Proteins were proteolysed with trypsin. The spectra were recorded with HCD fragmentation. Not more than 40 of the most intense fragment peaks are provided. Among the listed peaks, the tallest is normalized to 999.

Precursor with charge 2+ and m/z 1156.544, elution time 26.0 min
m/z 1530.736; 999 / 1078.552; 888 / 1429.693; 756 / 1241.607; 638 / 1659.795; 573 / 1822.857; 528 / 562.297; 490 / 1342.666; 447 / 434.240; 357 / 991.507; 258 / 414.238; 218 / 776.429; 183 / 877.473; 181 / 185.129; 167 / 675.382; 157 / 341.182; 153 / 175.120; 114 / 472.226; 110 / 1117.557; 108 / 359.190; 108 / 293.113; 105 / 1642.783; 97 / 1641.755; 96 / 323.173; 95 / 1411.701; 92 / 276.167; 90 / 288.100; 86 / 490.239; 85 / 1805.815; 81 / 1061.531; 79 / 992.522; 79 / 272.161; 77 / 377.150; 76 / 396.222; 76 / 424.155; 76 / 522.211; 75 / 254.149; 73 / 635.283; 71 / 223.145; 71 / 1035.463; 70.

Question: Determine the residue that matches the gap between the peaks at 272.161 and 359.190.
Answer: The separation is 87.029, consistent with serine (S) at residue mass 87.032.

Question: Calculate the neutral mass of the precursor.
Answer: 2311.073 Da. Working: subtract the proton mass 1.00728 from the m/z, then multiply by 2.

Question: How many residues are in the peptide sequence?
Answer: Residues: 21.

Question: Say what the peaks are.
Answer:
y1 +R	175.120
y2 +T	276.167
y4 +GT	434.240
y5 +Q	562.297
y6 +I	675.382
y7 +T	776.429
y8 +T	877.473
y9 +N	991.507
y10 +S	1078.552
y11 +Y	1241.607
y12 +T	1342.666
y13 +S	1429.693
y14 +T	1530.736
y15 +E	1659.795
y16 +Y	1822.857
b2 +AL	185.129
b3 +S	272.161
b4 +S	359.190
b5 +M	490.239
y10-NH3	1061.531
y13-H2O	1411.701
y15-H2O	1641.755
y15-NH3	1642.783
y16-NH3	1805.815
b3-H2O	254.149
b4-H2O	341.182
b5-H2O	472.226
b6-H2O	635.283
int. YE	293.113
int. MYE	424.155

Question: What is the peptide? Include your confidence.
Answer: ALSSMYETSTYSNTTIQGTTR
Match confidence: 99%

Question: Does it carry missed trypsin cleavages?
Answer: No site was missed.

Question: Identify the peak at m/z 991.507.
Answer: The identity of the m/z 991.507 peak is y9: the last 9 residues (NTTIQGTTR), charge 1+.